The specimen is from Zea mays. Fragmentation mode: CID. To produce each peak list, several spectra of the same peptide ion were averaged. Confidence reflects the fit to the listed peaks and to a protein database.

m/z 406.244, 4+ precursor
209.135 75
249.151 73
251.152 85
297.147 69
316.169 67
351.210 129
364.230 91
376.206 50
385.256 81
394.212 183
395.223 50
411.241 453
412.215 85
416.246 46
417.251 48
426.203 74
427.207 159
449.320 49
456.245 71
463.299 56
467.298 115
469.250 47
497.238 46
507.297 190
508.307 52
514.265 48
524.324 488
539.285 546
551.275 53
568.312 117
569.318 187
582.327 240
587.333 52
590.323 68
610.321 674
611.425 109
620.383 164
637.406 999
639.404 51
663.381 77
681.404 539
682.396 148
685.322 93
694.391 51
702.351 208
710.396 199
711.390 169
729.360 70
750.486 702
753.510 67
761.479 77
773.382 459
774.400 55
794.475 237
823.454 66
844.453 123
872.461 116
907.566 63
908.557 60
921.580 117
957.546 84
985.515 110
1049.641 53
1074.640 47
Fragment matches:
mz,ion
637.406,y5
750.486,y6
524.324,y4
773.382,b7
411.241,y3
702.351,b6
507.297,y4-NH3
569.318,b5-H2O
394.212,y3-NH3
620.383,y5-NH3
844.453,a8
872.461,b8
985.515,b9
685.322,b6-NH3
364.230,internal LLH
957.546,a9
426.203,internal RPGD
249.151,a2
463.299,internal LLHV
587.333,b5
508.307,y4-NH3 13C
1074.640,y10-H2O
Putative peptide: YLRPGDAVILLHVR (prob. 0.99)
Chemical formula: C75H124N22O18